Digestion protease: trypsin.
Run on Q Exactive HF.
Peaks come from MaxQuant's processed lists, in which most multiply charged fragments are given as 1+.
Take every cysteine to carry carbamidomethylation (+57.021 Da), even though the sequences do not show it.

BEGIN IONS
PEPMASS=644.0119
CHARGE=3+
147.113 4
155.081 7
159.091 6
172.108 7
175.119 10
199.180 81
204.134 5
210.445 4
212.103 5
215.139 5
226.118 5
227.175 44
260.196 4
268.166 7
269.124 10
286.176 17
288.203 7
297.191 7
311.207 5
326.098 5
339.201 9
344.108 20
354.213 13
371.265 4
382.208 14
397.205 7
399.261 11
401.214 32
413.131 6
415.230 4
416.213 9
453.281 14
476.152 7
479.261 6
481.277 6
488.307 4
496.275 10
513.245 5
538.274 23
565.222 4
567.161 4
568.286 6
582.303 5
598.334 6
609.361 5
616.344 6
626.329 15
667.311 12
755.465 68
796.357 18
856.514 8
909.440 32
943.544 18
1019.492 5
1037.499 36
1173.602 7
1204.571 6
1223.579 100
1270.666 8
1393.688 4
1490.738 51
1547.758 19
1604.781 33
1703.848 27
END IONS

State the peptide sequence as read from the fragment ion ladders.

At charge 3+, a precursor m/z of 644.0119 gives a neutral mass of 1929.014 Da.

y-ion ladder, read starting at the C-terminus, from H2O plus a proton (19.018):
y1 175.119: +156.101 = R
y3 401.214: +226.095 = a gap (could be E + P, in either order)
y4 538.274: +137.060 = H
y5 667.311: +129.037 = E
y6 796.357: +129.046 = E
y7 909.440: +113.083 = L/I
y8 1037.499: +128.059 = Q
y9 1223.579: +186.080 = W
y11 1393.688: +170.109 = a gap (could be A + V, or G + L/I, in either order)
y12 1490.738: +97.050 = P
y13 1547.758: +57.020 = G
y14 1604.781: +57.023 = G
y15 1703.848: +99.067 = V
Interval from the last y ion to the full peptide (MH+): 226.17 = a mass that would fit L/I + L/I

From these steps alone: [226.17 Da]VGGP[170.109 Da]WQLEEH[226.095 Da]R. Read L as L or I.

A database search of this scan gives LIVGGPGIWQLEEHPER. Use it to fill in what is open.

LI accounts for the 226.17 gap (calc. 226.168).
GI accounts for the 170.109 gap (calc. 170.106).
PE accounts for the 226.095 gap (calc. 226.095).
Calculated mass 1929.011 Da; observed 1929.014 Da.

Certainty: 0.99
Fragment matches:
  175.119 y(1)+
  401.214 y(3)+
  538.274 y(4)+
  667.311 y(5)+
  796.357 y(6)+
  909.440 y(7)+
  1037.499 y(8)+
  1223.579 y(9)+
  1393.688 y(11)+
  1490.738 y(12)+
  1547.758 y(13)+
  1604.781 y(14)+
  1703.848 y(15)+
  227.175 b(2)+
  1019.492 y(8)-H2O+
  199.180 a(2)+
  155.081 GP internal
  212.103 GGP internal
  268.166 PGI internal
  269.124 GGPG internal
  582.303 PGIWQ internal
  159.091 immonium W